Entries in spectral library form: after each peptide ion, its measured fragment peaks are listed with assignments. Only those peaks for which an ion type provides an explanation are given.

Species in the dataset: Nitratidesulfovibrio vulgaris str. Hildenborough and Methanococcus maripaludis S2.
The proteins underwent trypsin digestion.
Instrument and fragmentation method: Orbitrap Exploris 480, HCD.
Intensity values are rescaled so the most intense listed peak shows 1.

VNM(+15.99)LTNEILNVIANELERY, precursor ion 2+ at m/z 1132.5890
[
102.0562   0.18 (imm E)
136.0766   0.35 (imm Y)
213.1602   0.18 (internal VI)
214.1190   0.22 (b2)
215.1379   0.21 (internal LT)
338.1832   0.34 (y2)
361.1547   0.59 (b3)
467.2271   0.34 (y3)
474.2441   0.16 (b4)
476.2171   0.17 (internal NM(+15.99)LT)
580.3071   0.25 (y4)
709.3580   0.18 (y5)
818.3687   0.44 (b7)
823.3942   0.44 (y6)
894.4366   1.00 (y7)
1007.5151   0.82 (y8)
1106.5781   0.42 (y9)
1123.5557   0.28 (precursor-H2O++)
1124.0621   0.45 (precursor-NH3++)
1220.6171   0.75 (y10)
1333.7217   0.90 (y11)
1446.8031   0.40 (y12)
1575.8595   0.27 (y13)
]
Probability: 0.99

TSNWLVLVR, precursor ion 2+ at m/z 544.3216
[
159.0922   0.11 (imm W)
161.0926   0.24 (a2)
171.0777   0.04 (b2-H2O)
175.1196   0.25 (y1)
185.1656   0.06 (internal LV-CO)
189.0879   0.18 (b2)
202.0828   0.03 (internal SN)
213.1609   0.04 (internal LV)
257.1615   0.04 (y2-NH3)
273.1357   0.16 (internal NW-CO)
274.1888   0.09 (y2)
285.1197   0.06 (b3-H2O)
301.1302   0.08 (internal NW)
303.1314   0.12 (b3)
370.2457   0.03 (y3-NH3)
384.7430   0.03 (y6-NH3++)
387.2732   0.33 (y3)
388.1653   0.04 (internal SNW)
414.2189   0.06 (internal NWL)
441.7658   0.06 (y7-NH3++)
461.2160   0.09 (a4)
472.1840   0.04 (b4-NH3)
485.2834   0.03 (y8-NH3++)
486.3419   0.77 (y4)
489.2106   0.08 (b4)
535.8060   0.13 (precursor-NH3++)
585.2654   0.04 (b5-NH3)
599.4262   1.00 (y5)
785.5067   0.58 (y6)
882.5260   0.09 (y7-NH3)
899.5499   0.48 (y7)
969.5535   0.07 (y8-NH3)
986.5856   0.10 (y8)
]
Probability: 0.99